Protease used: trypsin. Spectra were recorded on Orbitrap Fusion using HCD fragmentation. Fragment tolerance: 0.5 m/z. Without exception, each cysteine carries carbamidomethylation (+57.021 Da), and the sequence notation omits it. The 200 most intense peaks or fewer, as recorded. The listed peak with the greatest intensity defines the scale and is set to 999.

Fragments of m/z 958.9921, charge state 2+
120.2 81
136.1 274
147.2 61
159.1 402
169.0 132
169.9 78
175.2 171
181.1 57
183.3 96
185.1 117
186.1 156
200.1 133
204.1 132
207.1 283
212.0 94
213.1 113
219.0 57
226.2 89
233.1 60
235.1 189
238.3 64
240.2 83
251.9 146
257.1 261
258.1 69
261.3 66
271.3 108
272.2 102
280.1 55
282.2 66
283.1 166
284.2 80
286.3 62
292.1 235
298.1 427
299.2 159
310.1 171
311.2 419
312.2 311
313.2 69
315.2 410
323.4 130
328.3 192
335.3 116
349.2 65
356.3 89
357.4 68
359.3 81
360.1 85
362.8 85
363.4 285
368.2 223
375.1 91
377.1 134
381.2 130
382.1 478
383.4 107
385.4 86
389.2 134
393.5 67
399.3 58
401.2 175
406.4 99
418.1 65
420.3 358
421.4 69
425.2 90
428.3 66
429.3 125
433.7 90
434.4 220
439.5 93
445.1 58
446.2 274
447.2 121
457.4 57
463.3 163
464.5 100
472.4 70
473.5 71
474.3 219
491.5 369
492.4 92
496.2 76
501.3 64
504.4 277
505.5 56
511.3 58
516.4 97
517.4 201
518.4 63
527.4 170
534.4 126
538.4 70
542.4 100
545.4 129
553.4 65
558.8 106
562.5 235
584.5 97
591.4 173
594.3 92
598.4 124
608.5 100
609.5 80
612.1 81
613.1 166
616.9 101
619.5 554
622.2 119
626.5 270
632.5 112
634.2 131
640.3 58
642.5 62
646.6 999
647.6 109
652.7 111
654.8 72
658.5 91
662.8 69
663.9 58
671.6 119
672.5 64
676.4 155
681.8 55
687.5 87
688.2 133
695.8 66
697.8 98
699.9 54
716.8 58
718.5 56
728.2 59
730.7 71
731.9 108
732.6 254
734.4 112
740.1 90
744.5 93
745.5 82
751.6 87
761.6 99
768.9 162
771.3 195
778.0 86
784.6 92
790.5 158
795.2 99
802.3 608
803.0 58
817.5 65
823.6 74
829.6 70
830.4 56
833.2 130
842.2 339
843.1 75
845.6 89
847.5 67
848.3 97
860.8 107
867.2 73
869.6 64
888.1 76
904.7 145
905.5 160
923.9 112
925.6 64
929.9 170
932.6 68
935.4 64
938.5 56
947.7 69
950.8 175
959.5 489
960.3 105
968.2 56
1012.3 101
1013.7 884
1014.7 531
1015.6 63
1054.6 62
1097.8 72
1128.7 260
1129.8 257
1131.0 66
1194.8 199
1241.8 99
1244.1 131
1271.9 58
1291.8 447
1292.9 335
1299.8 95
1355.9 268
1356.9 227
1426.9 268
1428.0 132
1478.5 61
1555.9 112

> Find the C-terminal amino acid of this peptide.
Arginine, i.e. R.

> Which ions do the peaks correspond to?
- Imm-Y, 136.1
- y1+, 175.2
- a2+, 207.1
- b2+, 235.1
- y2-H2O+, 286.3
- a3+, 335.3
- b3+, 363.4
- y3-H2O+, 399.3
- b4+, 420.3
- b4+ isotope, 421.4
- b5-H2O+, 473.5
- b5-NH3+, 474.3
- b5+, 491.5
- b5+ isotope, 492.4
- y4+, 504.4
- y4+ isotope, 505.5
- a6+, 534.4
- b6-NH3+, 545.4
- b6+, 562.5
- a7+, 591.4
- y5+ or b7+, 619.5
- b8-H2O+, 658.5
- b8+, 676.4
- y6+, 732.6
- y17++, 842.2
- y7+, 845.6
- b10+, 904.7
- y9+, 1013.7
- y9+ isotope, 1014.7
- b12-H2O+, 1054.6
- y10+, 1128.7
- y11+, 1241.8
- y13+, 1355.9
- y13+ isotope, 1356.9
- y14+, 1426.9
- y14+ isotope, 1428.0

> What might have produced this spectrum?
AYQGAAGGLDPALIDSLER 99%